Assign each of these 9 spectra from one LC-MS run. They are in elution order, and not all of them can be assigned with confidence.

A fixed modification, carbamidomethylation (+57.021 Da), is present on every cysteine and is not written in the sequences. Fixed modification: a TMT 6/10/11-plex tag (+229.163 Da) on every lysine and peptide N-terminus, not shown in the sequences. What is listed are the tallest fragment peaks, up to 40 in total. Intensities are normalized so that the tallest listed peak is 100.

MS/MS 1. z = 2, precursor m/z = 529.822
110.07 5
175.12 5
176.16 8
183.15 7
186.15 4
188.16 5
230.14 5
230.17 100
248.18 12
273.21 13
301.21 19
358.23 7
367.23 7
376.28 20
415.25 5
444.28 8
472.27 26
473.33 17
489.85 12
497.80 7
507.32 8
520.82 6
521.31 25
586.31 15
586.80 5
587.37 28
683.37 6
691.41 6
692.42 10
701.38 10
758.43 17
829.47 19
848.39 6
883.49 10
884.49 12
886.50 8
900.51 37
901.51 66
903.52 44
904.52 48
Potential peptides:
  AGGNPGK - speculative
  AGGNGPK - speculative
The peaks leave doubt about the order of one residue pair.
Fragment assignments under the best match:
110.07 5 ?
175.12 5 ?
176.16 8 ?
183.15 7 ?
186.15 4 ?
188.16 5 ?
230.14 5 ?
230.17 100 whole tag
248.18 12 ?
273.21 13 a1
301.21 19 b1
358.23 7 b2
367.23 7 ?
376.28 20 y1
415.25 5 b3
444.28 8 ?
472.27 26 ?
473.33 17 ?
489.85 12 ?
497.80 7 ?
507.32 8 ?
520.82 6 prec-H2O 2+
521.31 25 prec-NH3 2+
586.31 15 ?
586.80 5 ?
587.37 28 ?
683.37 6 b6
691.41 6 ?
692.42 10 ?
701.38 10 ?
758.43 17 y6
829.47 19 ?
848.39 6 ?
883.49 10 ?
884.49 12 ?
886.50 8 ?
900.51 37 ?
901.51 66 ?
903.52 44 ?
904.52 48 ?

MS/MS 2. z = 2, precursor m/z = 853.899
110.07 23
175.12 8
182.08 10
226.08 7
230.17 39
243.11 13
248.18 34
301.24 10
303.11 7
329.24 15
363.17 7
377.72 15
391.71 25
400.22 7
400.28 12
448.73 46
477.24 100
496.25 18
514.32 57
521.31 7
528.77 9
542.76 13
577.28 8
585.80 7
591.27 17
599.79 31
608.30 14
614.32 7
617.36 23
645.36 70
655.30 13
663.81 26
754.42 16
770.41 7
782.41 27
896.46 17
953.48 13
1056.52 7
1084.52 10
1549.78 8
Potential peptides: unknown

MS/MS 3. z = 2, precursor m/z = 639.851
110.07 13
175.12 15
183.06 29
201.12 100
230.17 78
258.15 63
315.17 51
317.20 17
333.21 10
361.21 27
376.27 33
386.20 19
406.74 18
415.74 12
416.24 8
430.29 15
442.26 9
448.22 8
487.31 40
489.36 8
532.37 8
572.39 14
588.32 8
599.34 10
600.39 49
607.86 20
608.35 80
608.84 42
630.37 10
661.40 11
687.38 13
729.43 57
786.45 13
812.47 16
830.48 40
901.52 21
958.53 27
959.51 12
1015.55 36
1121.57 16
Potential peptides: no reliable match

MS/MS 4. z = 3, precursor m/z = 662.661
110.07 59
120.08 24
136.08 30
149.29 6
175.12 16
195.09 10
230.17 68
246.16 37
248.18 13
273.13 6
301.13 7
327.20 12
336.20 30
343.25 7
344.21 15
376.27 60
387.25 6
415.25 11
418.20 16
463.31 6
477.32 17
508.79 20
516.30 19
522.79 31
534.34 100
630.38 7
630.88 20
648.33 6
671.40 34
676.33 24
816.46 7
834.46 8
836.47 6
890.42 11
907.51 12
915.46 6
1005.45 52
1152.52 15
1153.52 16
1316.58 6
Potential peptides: no reliable match

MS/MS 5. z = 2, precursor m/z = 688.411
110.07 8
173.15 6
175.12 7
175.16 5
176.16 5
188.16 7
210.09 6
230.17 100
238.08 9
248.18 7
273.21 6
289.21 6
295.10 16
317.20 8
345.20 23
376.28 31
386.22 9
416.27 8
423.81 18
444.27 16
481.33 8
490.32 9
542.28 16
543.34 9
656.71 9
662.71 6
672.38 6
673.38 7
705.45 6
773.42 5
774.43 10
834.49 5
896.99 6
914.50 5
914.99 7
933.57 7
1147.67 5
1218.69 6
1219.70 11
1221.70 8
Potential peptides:
  DVVETINK - good
Fragment assignments:
110.07 8 ?
173.15 6 ?
175.12 7 ?
175.16 5 ?
176.16 5 ?
188.16 7 ?
210.09 6 ?
230.17 100 whole tag
238.08 9 ?
248.18 7 ?
273.21 6 ?
289.21 6 ?
295.10 16 ?
317.20 8 a1
345.20 23 b1
376.28 31 y1
386.22 9 ?
416.27 8 a2
423.81 18 ?
444.27 16 b2
481.33 8 ?
490.32 9 y2
542.28 16 ?
543.34 9 b3
656.71 9 ?
662.71 6 ?
672.38 6 b4
673.38 7 ?
705.45 6 ?
773.42 5 b5
774.43 10 ?
834.49 5 ?
896.99 6 ?
914.50 5 ?
914.99 7 ?
933.57 7 ?
1147.67 5 ?
1218.69 6 ?
1219.70 11 ?
1221.70 8 ?

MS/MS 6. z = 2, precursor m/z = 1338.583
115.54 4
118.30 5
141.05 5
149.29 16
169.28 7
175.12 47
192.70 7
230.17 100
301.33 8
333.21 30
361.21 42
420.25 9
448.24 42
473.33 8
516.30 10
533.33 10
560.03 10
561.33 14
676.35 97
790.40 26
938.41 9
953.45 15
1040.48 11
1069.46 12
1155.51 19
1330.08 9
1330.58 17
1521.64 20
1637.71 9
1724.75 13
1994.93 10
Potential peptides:
  MSLDNYSDTTSYMGSAASTSSDR - firm
Fragment assignments:
115.54 4 ?
118.30 5 ?
141.05 5 ?
149.29 16 ?
169.28 7 ?
175.12 47 y1
192.70 7 ?
230.17 100 whole tag
301.33 8 ?
333.21 30 a1
361.21 42 b1
420.25 9 a2
448.24 42 b2
473.33 8 ?
516.30 10 ?
533.33 10 a3
560.03 10 ?
561.33 14 b3
676.35 97 b4
790.40 26 b5
938.41 9 y10
953.45 15 b6
1040.48 11 b7
1069.46 12 y11
1155.51 19 b8
1330.08 9 prec-NH3 2+
1330.58 17 prec-NH3 2+ M+1
1521.64 20 y15
1637.71 9 ?
1724.75 13 ?
1994.93 10 ?

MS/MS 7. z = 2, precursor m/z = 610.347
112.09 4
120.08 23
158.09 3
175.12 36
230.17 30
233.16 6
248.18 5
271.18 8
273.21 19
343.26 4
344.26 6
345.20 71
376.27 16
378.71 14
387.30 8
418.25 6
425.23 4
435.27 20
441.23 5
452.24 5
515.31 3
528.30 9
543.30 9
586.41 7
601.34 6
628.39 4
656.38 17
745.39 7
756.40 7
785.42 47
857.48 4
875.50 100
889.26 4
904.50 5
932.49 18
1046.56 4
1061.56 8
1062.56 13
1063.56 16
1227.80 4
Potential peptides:
  DPTLEFLR - fair
Fragment assignments:
112.09 4 imm. R-NH3
120.08 23 imm. F
158.09 3 y1-NH3
175.12 36 y1
230.17 30 whole tag
233.16 6 ?
248.18 5 ?
271.18 8 y2-NH3
273.21 19 ?
343.26 4 ?
344.26 6 ?
345.20 71 b1
376.27 16 ?
378.71 14 ?
387.30 8 ?
418.25 6 y3-NH3
425.23 4 ?
435.27 20 y3
441.23 5 int PTLE
452.24 5 ?
515.31 3 ?
528.30 9 ?
543.30 9 b3
586.41 7 ?
601.34 6 prec-H2O 2+
628.39 4 ?
656.38 17 b4
745.39 7 ?
756.40 7 ?
785.42 47 b5
857.48 4 y7-H2O
875.50 100 y7
889.26 4 ?
904.50 5 a6
932.49 18 b6
1046.56 4 ?
1061.56 8 ?
1062.56 13 ?
1063.56 16 ?
1227.80 4 ?

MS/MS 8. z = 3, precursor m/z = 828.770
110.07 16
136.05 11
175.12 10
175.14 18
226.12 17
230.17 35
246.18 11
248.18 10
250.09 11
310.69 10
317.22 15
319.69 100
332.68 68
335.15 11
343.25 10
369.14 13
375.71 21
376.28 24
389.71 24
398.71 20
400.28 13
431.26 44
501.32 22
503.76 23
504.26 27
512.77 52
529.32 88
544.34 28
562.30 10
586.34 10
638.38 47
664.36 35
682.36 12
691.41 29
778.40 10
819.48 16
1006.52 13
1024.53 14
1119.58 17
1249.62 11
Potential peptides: unknown

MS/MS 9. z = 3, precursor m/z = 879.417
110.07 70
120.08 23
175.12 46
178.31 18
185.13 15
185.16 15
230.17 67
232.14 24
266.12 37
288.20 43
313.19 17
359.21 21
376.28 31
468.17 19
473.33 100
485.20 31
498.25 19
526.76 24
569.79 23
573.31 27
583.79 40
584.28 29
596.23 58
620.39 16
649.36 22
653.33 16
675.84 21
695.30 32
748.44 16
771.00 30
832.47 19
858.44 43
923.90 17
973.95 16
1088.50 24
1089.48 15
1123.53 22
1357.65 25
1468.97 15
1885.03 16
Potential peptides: unassigned

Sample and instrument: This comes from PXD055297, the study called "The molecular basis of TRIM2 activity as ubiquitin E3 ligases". The study's record names Homo sapiens and Mus musculus. Proteolytic enzyme: trypsin. Method used for fragmentation: HCD.